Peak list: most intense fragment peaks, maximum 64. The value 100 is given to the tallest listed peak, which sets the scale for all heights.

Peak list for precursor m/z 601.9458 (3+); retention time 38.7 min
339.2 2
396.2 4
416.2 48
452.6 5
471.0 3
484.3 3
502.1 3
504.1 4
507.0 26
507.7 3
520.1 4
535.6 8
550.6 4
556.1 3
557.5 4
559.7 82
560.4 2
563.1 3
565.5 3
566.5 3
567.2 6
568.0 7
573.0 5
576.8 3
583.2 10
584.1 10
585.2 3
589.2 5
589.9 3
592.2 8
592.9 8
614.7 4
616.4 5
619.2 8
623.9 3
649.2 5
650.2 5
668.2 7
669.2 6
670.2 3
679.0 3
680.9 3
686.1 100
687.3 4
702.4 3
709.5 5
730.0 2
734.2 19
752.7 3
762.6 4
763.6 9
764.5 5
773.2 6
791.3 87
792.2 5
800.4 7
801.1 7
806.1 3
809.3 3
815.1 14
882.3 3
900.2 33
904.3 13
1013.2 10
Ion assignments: [(504.1, "y4+"), (619.2, "y5+ +D"), (734.2, "y6+ +D"), (791.3, "y7+ +G"), (904.3, "y8+ +L"), (559.7, "y10++ +DV"), (752.7, "y14++"), (809.3, "y15++ +L"), (573.0, "b6+"), (686.1, "b7+ +I"), (900.2, "b9+ +DV"), (1013.2, "b10+ +L"), (507.0, "b10++"), (815.1, "b16++"), (584.1, "b12-H2O++"), (687.3, "b7+ isotope"), (792.2, "y7+ isotope")]
Candidate: ADLSDAIDVLGDDDDVR
Assignment confidence: confident, 99%
Modified residues: none
Elemental formula: C73H118N20O33
Monoisotopic mass: 1802.8170 Da
Backbone bonds with an ion: 10 of 16
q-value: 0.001

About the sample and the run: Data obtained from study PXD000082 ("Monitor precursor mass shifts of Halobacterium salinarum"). Species in the dataset: Halobacterium salinarum and Homo sapiens. Cells lysed; gas vesicles removed by flotation and ultracentrifugation (GV-depleted lysate); proteins trypsin-digested, C18 spin-column cleanup; LC-MS/MS on LTQ-Orbitrap XL, SEQUEST search. Sample conditions: strain: NRC-1; material: gas vesicle-depleted cell lysate; medium: complex Halobacterium medium with trace metals (CM+). Protease for the digest: trypsin. Fragmentation mode: CID. Expect fragment mass errors of up to 0.5 m/z.